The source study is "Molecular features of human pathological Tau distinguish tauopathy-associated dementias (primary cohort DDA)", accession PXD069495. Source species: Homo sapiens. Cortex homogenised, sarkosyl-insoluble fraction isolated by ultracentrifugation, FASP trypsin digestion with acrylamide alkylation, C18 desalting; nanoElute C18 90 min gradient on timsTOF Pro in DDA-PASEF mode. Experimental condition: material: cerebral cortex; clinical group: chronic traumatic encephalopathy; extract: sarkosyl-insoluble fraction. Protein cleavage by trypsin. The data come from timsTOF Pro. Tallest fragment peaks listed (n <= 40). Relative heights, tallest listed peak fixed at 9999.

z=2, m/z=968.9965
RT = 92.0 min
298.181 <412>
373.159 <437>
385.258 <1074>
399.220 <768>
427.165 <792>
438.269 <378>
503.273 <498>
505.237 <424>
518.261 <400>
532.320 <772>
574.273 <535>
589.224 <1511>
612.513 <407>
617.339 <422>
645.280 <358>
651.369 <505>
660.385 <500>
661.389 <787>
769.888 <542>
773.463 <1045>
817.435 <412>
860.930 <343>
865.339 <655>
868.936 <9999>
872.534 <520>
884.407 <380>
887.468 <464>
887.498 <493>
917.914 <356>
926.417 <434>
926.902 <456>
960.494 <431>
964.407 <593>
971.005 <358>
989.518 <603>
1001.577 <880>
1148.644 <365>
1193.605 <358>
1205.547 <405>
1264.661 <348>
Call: SIPTC(pam)TDFEVIQFPLR [0.99]
PTMs: propionamide on C5 | Chemical formula: C88H137N21O26S | Theoretical neutral mass: 1935.9764 Da | Precursor mass error: +1.0 ppm | Bond coverage: 10 of 15 | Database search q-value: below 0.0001
Explained peaks:
298.18	b(3)
385.26	y(3)
399.22	b(4)
532.32	y(4)
589.22	internal PTC(pam)TD
660.39	y(5)
769.89	y(12) 2+
773.46	y(6)
868.94	y(14) 2+
872.53	y(7)
960.49	parent-NH3 2+
1001.58	y(8)
1148.64	y(9)